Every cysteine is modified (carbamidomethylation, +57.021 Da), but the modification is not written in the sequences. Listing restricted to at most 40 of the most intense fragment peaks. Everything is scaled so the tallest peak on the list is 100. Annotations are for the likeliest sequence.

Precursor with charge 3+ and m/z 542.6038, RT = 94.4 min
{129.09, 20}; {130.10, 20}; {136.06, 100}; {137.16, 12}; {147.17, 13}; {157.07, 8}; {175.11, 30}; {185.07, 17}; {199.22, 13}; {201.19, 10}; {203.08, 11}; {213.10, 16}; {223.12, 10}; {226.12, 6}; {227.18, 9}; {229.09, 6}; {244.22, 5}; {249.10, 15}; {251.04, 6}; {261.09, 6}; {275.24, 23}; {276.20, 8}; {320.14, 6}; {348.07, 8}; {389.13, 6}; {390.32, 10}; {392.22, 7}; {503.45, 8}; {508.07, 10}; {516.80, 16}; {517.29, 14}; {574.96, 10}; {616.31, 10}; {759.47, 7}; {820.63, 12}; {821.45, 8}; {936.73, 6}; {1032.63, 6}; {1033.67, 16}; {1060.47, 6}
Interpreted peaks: {"y1+": 147.17, "y2+": 275.24, "y3+": 390.32, "y4+": 503.45, "y5+": 616.31, "y7+": 820.63, "y9+": 1032.63, "y9++": 516.80, "b2+": 203.08, "y1-H2O+": 129.09, "y1-NH3+": 130.10, "b2-H2O+": 185.07, "b3-H2O+": 348.07, "a2+": 175.11, "imm(Y)": 136.06, "y7+ isotope": 821.45}
Best hit: DSYLDPDGFLLDKK
How sure: 0.99
PTMs: none
Chemical formula: C74H112N16O25
Bonds covered: 8 of 13
Species: Prymnesium parvum

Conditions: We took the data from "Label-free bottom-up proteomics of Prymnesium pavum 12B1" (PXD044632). Origin (species): Prymnesium parvum. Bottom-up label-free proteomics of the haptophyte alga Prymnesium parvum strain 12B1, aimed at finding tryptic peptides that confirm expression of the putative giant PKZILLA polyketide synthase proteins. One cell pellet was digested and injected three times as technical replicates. Sample details: strain: 12B1; material: lyophilized cell pellet; extract: tryptic peptides (urea/SDS lysate). The proteins underwent trypsin digestion. The spectra come from Orbitrap Fusion, and fragmentation was by HCD. The fragment scans are low resolution (about ±0.5 m/z).